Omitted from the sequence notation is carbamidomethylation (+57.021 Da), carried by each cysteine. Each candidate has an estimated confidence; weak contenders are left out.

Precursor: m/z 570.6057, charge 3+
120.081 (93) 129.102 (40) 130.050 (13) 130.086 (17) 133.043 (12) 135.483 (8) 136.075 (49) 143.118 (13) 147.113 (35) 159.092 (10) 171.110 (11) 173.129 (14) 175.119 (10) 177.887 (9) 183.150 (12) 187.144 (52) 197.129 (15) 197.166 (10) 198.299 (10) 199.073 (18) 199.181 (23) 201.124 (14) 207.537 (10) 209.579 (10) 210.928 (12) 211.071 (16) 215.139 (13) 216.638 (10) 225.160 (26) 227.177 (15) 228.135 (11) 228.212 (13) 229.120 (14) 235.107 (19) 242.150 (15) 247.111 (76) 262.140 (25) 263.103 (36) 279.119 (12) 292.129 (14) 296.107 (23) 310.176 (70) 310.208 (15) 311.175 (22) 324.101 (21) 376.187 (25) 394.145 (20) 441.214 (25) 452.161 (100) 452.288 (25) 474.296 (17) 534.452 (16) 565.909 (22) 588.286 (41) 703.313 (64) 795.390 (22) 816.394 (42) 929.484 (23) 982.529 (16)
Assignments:
120.081: imm(F)
129.102: y1-H2O
130.086: y1-NH3
133.043: a1
136.075: imm(Y)
147.113: y1
173.129: int. LS-CO
199.181: int. LI-CO
201.124: int. LS
227.177: int. LI
229.120: int. ID
235.107: int. DF-CO
242.150: int. QL
263.103: int. DF
279.119: int. FM
292.129: int. YQ
296.107: a2
310.176: y2
324.101: b2
376.187: int. IDF
394.145: int. DFM
441.214: y3
452.161: b3
588.286: y4
703.313: y5
816.394: y6
929.484: y7
Top candidate: CYQLSELIDFMYK
Estimated probability: 99%
Modifications: only the fixed ones; Elemental formula: C78H116N16O23S2; Monoisotopic mass: 1708.7841 Da; Precursor error: +6.5 ppm; Measured neutral mass: 1708.795 Da; Cleavage: one end was not made by the enzyme; Order not fixed by the main ion series: C1-Y2, L4-E6

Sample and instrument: Digestion of the proteins employed trypsin. How were the ions fragmented? By HCD.